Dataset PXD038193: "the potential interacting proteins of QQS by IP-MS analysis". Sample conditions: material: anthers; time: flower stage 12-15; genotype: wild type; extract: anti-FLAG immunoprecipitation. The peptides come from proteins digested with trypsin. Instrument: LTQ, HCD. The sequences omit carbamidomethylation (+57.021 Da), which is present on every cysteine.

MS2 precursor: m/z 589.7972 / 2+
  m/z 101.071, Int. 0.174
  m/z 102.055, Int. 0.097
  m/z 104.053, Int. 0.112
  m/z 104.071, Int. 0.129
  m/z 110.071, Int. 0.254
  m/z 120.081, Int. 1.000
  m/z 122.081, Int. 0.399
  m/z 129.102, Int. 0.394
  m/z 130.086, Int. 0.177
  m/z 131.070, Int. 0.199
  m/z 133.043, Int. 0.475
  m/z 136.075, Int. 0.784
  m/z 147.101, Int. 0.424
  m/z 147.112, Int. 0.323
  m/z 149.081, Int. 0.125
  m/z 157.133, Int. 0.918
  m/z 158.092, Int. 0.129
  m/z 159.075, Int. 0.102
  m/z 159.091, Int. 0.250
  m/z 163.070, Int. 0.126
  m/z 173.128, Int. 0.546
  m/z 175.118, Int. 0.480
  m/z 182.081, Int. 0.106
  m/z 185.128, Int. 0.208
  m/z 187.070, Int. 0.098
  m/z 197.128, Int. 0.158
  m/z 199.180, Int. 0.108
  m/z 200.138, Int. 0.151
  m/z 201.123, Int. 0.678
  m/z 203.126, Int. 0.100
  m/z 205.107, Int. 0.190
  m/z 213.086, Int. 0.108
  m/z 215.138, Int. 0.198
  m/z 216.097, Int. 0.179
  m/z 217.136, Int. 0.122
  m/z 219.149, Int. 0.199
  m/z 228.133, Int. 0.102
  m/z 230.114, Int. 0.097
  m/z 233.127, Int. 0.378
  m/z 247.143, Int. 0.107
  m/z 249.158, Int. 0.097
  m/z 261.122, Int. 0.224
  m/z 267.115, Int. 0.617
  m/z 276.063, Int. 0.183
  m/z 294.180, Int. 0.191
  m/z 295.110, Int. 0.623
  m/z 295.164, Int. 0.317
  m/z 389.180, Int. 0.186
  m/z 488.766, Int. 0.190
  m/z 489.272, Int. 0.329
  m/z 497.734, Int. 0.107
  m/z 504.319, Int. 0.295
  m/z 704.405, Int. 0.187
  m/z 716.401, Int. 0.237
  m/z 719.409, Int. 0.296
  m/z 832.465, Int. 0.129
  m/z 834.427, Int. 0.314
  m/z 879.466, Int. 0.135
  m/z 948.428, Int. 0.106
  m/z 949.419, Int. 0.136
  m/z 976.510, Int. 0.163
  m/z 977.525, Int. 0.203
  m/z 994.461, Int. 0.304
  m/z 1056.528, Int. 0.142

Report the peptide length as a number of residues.
11 residues.

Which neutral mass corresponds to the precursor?
The value is 1177.580 Da, the product of (m/z − 1.00728) and 2.

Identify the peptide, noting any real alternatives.
AICDGASPLFK, high

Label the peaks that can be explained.
120.081: imm(F) | 129.102: y1-H2O | 130.086: y1-NH3 | 133.043: imm(C(cam)) | 147.112: y1 | 157.133: a2 | 185.128: b2 | 216.097: internal GAS | 294.180: y2 | 497.734: y9 2+ | 504.319: y4 | 719.409: y7 | 834.427: y8 | 994.461: y9

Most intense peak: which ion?
The ion at m/z 120.081 is imm(F), corresponding to the immonium ion of phenylalanine.

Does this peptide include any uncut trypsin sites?
No, none.

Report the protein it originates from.
NADPH-dependent thioredoxin reductase 3 (NTRC, O22229), residues 218 to 228 (other genes whose proteins hold it: 1).